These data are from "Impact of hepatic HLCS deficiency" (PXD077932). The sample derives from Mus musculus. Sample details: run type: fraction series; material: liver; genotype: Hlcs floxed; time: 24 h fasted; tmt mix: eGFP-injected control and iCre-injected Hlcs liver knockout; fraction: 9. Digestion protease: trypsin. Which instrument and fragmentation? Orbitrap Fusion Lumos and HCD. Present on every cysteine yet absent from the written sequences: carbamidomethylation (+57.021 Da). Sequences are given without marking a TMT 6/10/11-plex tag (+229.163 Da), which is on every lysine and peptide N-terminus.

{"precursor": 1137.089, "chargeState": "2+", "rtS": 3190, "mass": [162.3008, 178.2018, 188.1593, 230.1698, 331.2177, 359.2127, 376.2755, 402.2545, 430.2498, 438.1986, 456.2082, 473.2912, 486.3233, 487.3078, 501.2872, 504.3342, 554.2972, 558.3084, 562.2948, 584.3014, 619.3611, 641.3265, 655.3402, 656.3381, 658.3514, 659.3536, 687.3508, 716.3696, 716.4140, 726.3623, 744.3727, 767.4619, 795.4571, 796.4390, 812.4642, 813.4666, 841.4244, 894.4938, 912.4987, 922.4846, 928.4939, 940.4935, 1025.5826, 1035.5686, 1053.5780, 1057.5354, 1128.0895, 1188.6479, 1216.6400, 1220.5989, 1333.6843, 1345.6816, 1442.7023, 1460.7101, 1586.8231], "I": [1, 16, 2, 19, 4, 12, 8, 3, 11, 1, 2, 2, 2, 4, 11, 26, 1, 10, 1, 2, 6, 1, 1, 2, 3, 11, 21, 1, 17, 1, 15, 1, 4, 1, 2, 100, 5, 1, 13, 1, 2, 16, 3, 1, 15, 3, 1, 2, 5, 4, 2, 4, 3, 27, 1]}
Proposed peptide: EAAGEGPVLYEDPPDQK (very strong)
Chemical formula: C95[13C]8H159N21[15N]2O34
Calculated monoisotopic mass: 2272.1629 Da
Explained intensity: 91%
Bonds covered: 16 of 16
Source protein: DNA repair nuclease/redox regulator APEX1 (Apex1, P28352)
Location: 35-51
Order not shown by the fragments: none
Interpreted peaks:
813.47,y5
1460.71,b12
504.33,y2
687.35,b5
230.17,tag ion
716.41,y4
940.49,b8
1053.58,b9
744.37,b6
912.50,a8
359.21,b1
430.25,b2
501.29,b3
659.35,a5
558.31,b4
376.28,y1
619.36,y3
1216.64,b10
841.42,b7
1220.60,y8
795.46,y5-H2O
1345.68,b11
487.31,y2-NH3
331.22,a1
402.25,a2
1025.58,a9
1442.70,b12-H2O
1057.54,y7
486.32,y2-H2O
473.29,a3
928.49,y6
1188.65,a10
1333.68,y9
796.44,y5-NH3
1035.57,b9-H2O
1586.82,y12
726.36,b6-H2O
1128.09,prec-H2O++
438.20,internal PPDQ